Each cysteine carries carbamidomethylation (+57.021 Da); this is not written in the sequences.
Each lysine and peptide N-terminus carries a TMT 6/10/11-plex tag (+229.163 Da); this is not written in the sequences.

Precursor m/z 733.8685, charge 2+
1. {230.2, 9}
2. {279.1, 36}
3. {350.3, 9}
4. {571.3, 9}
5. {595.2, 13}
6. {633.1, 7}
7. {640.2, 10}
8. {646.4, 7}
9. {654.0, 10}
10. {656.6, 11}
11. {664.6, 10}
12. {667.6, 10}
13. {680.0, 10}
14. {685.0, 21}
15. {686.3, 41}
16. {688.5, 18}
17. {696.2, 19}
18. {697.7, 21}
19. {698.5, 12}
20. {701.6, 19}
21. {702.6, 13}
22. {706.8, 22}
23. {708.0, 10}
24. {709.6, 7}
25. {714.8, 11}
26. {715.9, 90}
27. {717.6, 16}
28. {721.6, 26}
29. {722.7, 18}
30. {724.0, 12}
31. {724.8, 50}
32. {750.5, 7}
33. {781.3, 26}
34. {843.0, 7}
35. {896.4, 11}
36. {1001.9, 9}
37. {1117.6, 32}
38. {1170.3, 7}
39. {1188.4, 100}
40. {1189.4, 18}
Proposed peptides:
#1 EVLDGEEFSGR (confidence 99%)
Chemical formula: C60[13C]4H100N15[15N]O23
Theoretical neutral mass: 1465.7252 Da
Mass error: -1.9 ppm
Explained intensity: 19%
Bonds covered: 3 of 10
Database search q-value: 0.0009
From protein: Cytochrome P450 (Cyp2c55, F1LM03)
Fragment matches: y5 (595.2), y7 (781.3), y8 (896.4), b3 (571.3), b4 (686.3), precursor-H2O²⁺ (724.8)

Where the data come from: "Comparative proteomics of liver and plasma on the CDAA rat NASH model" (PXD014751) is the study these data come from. Sample organism: Rattus norvegicus. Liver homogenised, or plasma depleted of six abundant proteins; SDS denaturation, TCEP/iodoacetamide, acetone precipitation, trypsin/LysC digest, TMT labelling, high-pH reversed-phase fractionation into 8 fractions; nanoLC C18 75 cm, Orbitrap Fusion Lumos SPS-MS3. Conditions of this sample: strain: Han Wistar (RjHan:WI); time: 12 weeks on diet; diet: CDAA and CSAA animals mixed in one TMT plex. Digest: trypsin. Spectra were recorded on Orbitrap Fusion Lumos using CID fragmentation. Fragments were measured at unit resolution, so match them within 0.5 m/z.